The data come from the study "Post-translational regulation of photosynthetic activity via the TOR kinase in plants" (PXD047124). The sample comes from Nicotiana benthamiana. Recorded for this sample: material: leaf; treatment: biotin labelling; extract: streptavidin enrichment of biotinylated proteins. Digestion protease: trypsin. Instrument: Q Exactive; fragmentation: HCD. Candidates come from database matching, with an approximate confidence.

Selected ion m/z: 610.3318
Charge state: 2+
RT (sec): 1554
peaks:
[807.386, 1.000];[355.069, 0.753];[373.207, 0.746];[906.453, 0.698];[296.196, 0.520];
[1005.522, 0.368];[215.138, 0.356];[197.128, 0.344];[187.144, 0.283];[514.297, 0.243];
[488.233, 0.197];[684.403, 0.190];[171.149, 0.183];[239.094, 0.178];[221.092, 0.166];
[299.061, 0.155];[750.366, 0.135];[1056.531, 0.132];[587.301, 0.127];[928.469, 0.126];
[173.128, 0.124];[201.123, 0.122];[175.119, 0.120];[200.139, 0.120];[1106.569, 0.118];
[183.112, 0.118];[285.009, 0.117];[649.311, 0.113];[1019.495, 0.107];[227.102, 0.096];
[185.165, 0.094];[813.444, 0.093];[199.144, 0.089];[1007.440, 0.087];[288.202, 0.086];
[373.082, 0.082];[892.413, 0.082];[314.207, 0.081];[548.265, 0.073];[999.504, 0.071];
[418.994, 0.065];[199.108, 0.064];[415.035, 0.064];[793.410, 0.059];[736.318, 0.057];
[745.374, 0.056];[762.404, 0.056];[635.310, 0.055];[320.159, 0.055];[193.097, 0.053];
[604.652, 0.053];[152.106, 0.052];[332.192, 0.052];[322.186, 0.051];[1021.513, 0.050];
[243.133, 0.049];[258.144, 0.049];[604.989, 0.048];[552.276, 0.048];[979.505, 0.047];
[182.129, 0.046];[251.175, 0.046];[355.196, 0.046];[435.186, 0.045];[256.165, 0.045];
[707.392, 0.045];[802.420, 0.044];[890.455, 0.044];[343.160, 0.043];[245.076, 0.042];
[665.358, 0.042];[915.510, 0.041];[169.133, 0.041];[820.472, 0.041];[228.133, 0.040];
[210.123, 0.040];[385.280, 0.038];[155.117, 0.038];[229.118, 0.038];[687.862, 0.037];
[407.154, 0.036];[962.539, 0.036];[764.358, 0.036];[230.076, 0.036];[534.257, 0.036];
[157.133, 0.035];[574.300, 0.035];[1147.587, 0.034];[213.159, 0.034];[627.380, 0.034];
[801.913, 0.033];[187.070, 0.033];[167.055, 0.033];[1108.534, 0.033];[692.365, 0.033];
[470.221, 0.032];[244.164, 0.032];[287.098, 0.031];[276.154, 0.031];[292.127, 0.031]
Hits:
1. LTVVGYVDPEK: 99%
PTMs: none
Chemical formula: C56H90N12O18
Precursor error: -0.5 ppm
Share of listed intensity explained: 53%
Cleavages seen: 9 of 10
Precursor neutral mass: 1218.649 Da
Order not fixed by the main ion series: E10-K11
Annotation:
171.149  int VV-CO
173.128  int TV-CO
183.112  int TV-H2O
187.144  a2+
197.128  b2-H2O+
199.108  int PE-CO
199.144  int VV
201.123  int TV
215.138  b2+
227.102  int PE
256.165  int VVG
258.144  y2-H2O+
276.154  y2+
296.196  b3-H2O+
314.207  b3+
320.159  int VGY
355.196  y3-H2O+
373.207  y3+
435.186  int GYVD
470.221  y4-H2O+
488.233  y4+
587.301  y5+
750.366  y6+
807.386  y7+
906.453  y8+
1005.522  y9+
1106.569  y10+
Likely interfering peptide: YGADEGLPELR, charge 2, m/z 610.30; its peaks: y1+ 175.119, b2+ 221.092, y2+ 288.202, b3+ 292.127, b4+ 407.154, y4+ 514.297, y5+ 627.380, y6+ 684.403, y7+ 813.444, y8+ 928.469, y9+ 999.504, y10+ 1056.531